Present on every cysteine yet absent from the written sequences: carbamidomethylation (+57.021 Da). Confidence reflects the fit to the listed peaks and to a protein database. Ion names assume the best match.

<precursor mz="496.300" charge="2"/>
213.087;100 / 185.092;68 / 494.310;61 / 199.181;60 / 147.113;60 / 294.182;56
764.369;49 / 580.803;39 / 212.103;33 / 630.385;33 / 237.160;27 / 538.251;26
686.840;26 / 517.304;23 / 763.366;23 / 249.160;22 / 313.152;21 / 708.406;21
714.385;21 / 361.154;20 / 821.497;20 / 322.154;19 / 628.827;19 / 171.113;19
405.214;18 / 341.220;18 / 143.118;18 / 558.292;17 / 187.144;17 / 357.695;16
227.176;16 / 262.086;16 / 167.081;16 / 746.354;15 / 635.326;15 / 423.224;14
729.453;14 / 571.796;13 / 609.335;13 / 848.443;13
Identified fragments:
- 143.12: a2
- 147.11: y1
- 171.11: b2
- 494.31: y4
- 609.34: y5
- 708.41: y6
- 821.50: y7
Likeliest peptide: VAIVDPHIK - 99%
PTMs: none
Formula: C46H78N12O12
Matched intensity: 19%
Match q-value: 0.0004
Source protein: Neutral alpha-glucosidase AB (GANAB, F1N6Y1)
Cleavage: one end was not made by the enzyme

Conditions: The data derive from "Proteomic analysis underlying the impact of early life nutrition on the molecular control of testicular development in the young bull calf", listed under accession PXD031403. The sample was prepared from Bos taurus. Conditions of this sample: material: testes parenchyma. The protein sample was treated with trypsin for digestion. Spectra were recorded on Q Exactive using HCD fragmentation.